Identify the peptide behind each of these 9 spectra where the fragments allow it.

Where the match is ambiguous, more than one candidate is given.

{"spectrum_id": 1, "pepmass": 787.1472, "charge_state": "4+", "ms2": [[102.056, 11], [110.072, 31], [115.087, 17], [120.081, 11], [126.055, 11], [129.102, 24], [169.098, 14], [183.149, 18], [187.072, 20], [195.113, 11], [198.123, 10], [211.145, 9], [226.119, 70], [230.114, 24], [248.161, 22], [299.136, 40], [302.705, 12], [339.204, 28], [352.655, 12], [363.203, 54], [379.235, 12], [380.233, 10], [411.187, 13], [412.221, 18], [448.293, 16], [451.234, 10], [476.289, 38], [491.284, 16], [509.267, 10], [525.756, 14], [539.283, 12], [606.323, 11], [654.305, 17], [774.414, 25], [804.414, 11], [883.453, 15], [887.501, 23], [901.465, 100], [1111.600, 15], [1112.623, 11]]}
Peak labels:
immonium E 102.056
immonium H 110.072
y_1-H2O 129.102
internal-PA 169.098
internal-LP-CO 183.149
internal-PP 195.113
internal-PQ-CO 198.123
internal-LP 211.145
internal-PQ 226.119
b_2 230.114
y_2 248.161
b_3-H3PO4 299.136
internal-LPQ 339.204
internal-PPPA 363.203
internal-PPAL 379.235
internal-PPTD 411.187
b_4-H3PO4 412.221
y_8++ 451.234
internal-PPPAL 476.289
y_4 491.284
internal-PPTDK 539.283
b_6-H3PO4 606.323
b_8-H3PO4 774.414
y_7 804.414
y_8-H2O 883.453
b_9-H3PO4 887.501
y_8 901.465
y_10 1111.600
Ranked matches:
* TQS[Phospho]LPPPALPQLVAEQHM[Oxidation]PIPPTDKDTK (85%)
Molecular formula: C136H222N35O46PS
Share of listed intensity explained: 81%
Bonds covered: 6 of 27
Protein's organism: Neurospora crassa

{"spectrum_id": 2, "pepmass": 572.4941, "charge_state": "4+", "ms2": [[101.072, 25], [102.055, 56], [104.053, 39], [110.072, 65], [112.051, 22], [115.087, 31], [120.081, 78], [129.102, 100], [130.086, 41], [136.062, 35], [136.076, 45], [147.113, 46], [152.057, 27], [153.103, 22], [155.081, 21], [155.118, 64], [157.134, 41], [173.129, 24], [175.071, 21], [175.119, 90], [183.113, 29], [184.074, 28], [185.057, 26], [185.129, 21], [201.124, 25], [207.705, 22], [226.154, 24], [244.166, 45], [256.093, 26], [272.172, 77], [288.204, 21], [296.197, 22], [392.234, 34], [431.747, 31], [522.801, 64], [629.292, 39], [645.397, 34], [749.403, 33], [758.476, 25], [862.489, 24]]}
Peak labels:
immonium E 102.055
immonium M 104.053
a_2 175.071
y_1 175.119
b_2-H2O 185.057
b_3-H2O 256.093
y_2 272.172
y_7-H3PO4++ 392.234
y_11-H3PO4++ 629.292
Ranked matches:
* DSAIADMEVDDEDGTRKS[Phospho]PR (50%)
* DSAIADMEVDDEDGT[Phospho]RKSPR (5%)

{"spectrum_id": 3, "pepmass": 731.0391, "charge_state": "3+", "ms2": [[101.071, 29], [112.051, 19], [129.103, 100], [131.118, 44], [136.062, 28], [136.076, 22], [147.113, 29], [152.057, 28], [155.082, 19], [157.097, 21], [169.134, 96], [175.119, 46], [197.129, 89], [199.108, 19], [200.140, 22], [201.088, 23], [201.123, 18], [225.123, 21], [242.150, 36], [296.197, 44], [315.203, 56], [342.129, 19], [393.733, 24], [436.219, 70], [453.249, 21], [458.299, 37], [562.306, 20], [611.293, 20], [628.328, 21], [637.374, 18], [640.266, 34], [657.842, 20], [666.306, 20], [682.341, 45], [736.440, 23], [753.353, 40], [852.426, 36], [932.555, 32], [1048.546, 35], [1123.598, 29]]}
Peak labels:
immonium Q 101.071
y_1-H2O 129.103
y_1 147.113
b_2 200.140
y_2-NH3 201.123
internal-PVV 296.197
y_3 315.203
b_6 628.328
y_6 640.266
y_7 753.353
y_8 852.426
y_10 1048.546
Ranked matches:
* AKAEEVQGSATAPVVLASS[Phospho]PAK (70%)
* AKAEEVQGSATAPVVLAS[Phospho]SPAK (20%)
Protein's organism: Neurospora crassa

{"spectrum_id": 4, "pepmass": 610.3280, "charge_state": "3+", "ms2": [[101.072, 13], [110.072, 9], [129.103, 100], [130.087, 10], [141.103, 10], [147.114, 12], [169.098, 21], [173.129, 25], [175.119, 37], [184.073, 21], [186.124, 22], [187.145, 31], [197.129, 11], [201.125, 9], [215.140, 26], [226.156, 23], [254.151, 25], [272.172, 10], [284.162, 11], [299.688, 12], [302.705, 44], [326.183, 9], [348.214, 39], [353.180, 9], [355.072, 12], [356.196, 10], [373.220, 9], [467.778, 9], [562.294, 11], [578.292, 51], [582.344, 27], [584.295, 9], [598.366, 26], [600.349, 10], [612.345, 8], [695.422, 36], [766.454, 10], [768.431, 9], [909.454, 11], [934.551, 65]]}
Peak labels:
y_1 175.119
b_3-H3PO4 254.151
y_5++ 299.688
y_6++ 348.214
y_3-NH3 356.196
y_3 373.220
y_9++ 467.778
y_5 598.366
y_6 695.422
y_7 766.454
y_9 934.551
Ranked matches:
* AS[Phospho]ITVTGGKPAAPPKPTR (45%)
* ASIT[Phospho]VTGGKPAAPPKPTR (20%)
* ASITVT[Phospho]GGKPAAPPKPTR (20%)
Protein's organism: Neurospora crassa

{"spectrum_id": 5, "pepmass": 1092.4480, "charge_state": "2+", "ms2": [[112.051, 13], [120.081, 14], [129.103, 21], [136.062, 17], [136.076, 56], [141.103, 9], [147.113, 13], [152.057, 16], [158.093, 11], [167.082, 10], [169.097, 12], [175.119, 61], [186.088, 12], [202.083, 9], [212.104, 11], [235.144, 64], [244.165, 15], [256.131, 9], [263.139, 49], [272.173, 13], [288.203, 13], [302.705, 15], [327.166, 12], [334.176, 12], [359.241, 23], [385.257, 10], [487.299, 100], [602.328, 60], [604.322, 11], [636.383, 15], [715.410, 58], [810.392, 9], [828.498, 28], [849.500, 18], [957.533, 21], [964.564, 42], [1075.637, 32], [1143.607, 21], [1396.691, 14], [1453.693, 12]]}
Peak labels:
immonium Y 136.076
y_1-NH3 158.093
y_1 175.119
internal-AN 186.088
a_2 235.144
b_2 263.139
y_2 288.203
b_3 334.176
y_3 359.241
y_5 487.299
y_6 602.328
y_7 715.410
y_8 828.498
y_9 957.533
y_11 1143.607
Ranked matches:
* YVANS[Phospho]GSS[Phospho]DGEEIIDGAALR (50%)
* YVANSGS[Phospho]S[Phospho]DGEEIIDGAALR (25%)
* YVANS[Phospho]GS[Phospho]SDGEEIIDGAALR (25%)
Protein's organism: Neurospora crassa

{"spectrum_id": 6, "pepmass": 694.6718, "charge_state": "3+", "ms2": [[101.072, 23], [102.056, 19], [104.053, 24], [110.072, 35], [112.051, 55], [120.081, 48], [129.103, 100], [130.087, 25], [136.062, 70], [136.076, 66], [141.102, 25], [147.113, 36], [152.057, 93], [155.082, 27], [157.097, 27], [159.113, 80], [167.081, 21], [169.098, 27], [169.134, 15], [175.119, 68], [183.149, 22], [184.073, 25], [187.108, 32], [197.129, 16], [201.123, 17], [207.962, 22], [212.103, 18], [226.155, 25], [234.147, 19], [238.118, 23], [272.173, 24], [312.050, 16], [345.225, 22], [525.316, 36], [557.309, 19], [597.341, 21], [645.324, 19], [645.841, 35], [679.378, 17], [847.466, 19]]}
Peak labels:
a_1 102.056
immonium M 104.053
y_1-H2O 129.103
y_1-NH3 130.087
y_1 147.113
y_7-H2O 679.378
y_9-H2O 847.466
Ranked matches:
* ERPS[Phospho]PPAGM[Oxidation]VVPAPPSPATK (35%)
* ERPSPPAGM[Oxidation]VVPAPPS[Phospho]PATK (25%)

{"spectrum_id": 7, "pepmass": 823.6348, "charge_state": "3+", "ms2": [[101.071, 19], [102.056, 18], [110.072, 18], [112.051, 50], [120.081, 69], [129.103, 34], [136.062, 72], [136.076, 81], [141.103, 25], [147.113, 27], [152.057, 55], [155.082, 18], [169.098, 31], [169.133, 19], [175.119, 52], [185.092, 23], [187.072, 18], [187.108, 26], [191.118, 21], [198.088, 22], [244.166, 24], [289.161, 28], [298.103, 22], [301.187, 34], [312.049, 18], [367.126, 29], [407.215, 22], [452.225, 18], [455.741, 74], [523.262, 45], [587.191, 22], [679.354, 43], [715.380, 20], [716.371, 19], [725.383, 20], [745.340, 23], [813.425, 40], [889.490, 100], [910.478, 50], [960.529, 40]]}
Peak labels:
a_1 102.056
y_1-H2O 129.103
y_1 147.113
y_2 244.166
b_3-H2O 298.103
y_3 301.187
y_7 745.340
Ranked matches:
* EADAM[Oxidation]S[Phospho]IADTDMM[Oxidation]TEAEEDGPK (20%)
* EADAM[Oxidation]SIADTDM[Oxidation]MT[Phospho]EAEEDGPK (15%)
* EADAMS[Phospho]IADTDM[Oxidation]M[Oxidation]TEAEEDGPK (10%)
* EADAM[Oxidation]S[Phospho]IADTDM[Oxidation]MTEAEEDGPK (10%)

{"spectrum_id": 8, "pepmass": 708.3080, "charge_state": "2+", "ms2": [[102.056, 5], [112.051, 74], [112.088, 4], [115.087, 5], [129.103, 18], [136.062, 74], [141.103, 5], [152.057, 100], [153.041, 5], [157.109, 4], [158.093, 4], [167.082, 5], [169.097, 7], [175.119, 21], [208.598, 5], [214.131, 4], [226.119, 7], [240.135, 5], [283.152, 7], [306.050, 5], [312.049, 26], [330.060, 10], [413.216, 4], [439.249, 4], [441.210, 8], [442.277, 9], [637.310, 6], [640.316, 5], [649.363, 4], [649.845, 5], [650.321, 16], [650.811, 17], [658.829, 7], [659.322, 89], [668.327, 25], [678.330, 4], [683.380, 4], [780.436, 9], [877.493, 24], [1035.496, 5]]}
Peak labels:
immonium R-NH3 112.088
y_1-H2O 157.109
y_1-NH3 158.093
y_1 175.119
b_2 214.131
b_3-H3PO4 283.152
b_7-H3PO4 640.316
precursor-H3PO4++ 659.322
y_6 678.330
y_10 1035.496
Ranked matches:
* RGS[Phospho]TAGQPTSMSR (85%)
Molecular formula: C51H91N20O23PS
Share of listed intensity explained: 23%
Bonds covered: 4 of 12
Protein's organism: Neurospora crassa

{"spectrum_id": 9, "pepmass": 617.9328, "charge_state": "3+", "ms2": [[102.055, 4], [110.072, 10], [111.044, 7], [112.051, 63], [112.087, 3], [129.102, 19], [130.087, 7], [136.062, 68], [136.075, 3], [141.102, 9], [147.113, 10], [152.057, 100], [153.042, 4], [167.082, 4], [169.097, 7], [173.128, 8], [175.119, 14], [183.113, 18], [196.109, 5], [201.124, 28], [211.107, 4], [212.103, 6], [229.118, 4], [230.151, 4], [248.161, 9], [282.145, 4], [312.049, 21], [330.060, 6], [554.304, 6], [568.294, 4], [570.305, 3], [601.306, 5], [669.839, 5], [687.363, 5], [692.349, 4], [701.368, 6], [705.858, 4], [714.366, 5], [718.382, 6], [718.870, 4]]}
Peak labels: none
Ranked matches: unassigned

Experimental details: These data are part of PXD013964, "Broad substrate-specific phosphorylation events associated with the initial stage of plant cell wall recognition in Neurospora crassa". Sample source (organism): Neurospora crassa. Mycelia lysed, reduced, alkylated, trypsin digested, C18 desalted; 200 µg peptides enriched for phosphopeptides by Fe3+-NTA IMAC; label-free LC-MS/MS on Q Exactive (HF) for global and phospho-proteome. Proteins were subjected to digestion with trypsin.